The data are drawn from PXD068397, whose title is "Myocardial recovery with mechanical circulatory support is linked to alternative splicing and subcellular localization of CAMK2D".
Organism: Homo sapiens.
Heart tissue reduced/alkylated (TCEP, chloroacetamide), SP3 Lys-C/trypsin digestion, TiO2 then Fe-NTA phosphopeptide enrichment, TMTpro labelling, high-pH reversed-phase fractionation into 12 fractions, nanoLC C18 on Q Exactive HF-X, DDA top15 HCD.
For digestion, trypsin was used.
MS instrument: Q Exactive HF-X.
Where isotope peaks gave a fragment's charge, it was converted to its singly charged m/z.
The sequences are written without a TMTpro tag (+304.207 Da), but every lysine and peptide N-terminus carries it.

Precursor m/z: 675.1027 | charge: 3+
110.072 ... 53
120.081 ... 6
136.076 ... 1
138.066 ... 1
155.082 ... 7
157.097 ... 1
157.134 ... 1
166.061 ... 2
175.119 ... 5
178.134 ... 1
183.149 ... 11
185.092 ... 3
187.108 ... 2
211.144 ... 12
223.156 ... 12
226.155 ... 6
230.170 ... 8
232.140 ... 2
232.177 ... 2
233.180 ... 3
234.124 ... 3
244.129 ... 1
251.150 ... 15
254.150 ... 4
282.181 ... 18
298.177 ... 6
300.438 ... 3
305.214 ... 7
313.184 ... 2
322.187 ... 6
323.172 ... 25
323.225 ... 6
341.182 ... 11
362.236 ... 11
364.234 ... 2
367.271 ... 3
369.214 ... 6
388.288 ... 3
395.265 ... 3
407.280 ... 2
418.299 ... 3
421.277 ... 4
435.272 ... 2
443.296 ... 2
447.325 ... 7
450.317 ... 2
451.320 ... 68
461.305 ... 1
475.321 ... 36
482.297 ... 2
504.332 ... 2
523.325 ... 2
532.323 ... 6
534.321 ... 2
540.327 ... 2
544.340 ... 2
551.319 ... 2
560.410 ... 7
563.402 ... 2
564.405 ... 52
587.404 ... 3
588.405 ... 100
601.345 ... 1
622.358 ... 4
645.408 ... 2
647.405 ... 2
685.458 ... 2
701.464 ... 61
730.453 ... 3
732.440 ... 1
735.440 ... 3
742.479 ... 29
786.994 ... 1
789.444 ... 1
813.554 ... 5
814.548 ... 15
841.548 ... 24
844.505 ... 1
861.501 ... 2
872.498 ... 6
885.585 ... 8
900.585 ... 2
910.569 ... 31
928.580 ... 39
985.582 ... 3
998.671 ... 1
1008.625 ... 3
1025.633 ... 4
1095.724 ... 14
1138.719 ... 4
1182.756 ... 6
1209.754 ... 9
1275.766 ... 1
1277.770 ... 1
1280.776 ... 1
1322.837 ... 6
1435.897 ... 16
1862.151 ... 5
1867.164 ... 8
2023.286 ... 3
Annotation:
y1 451.320
y2 564.405
y3 701.464
y4 814.548
y5 885.585
y5++ 443.296
y6 998.671
y7 1095.724
y8 1182.756
y11 1435.897
b1 362.236
b2 475.321
b3 588.405
b4 685.458
b5 742.479
b6 841.548
b7 928.580
b8 1025.633
b9 1138.719
b10 1209.754
b11 1322.837
b12++ 730.453
b13++ 786.994
b7-H2O 910.569
a2 447.325
a3 560.410
a6 813.554
a7 900.585
p 2023.286
internal PG 155.082
internal GV 157.097
internal LP-CO 183.149
internal SP 185.092
internal VS 187.108
internal LP 211.144
internal LH-CO 223.156
internal GVS 244.129
internal LH 251.150
internal PGV 254.150
internal PLA 282.181
internal SPL 298.177
internal ALH 322.187
internal PGVS 341.182
internal LHI 364.234
internal SPLA 369.214
internal PLAL 395.265
internal LALH 435.272
internal PLALH 532.323
internal PGVSPL 551.319
internal PLALHI 645.408
imm H 110.072
cleaved tag 305.214
ID: GILPGVSPLALHIK - confident
Modifications: only the fixed ones
Chemical formula: C83[13C]14H165N19[15N]4O22
Monoisotopic mass: 2022.2851 Da
Bond coverage: 13 of 13
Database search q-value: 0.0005
From protein: Inactive phospholipase C-like protein 1 (PLCL1, Q15111)
Taxon: Homo sapiens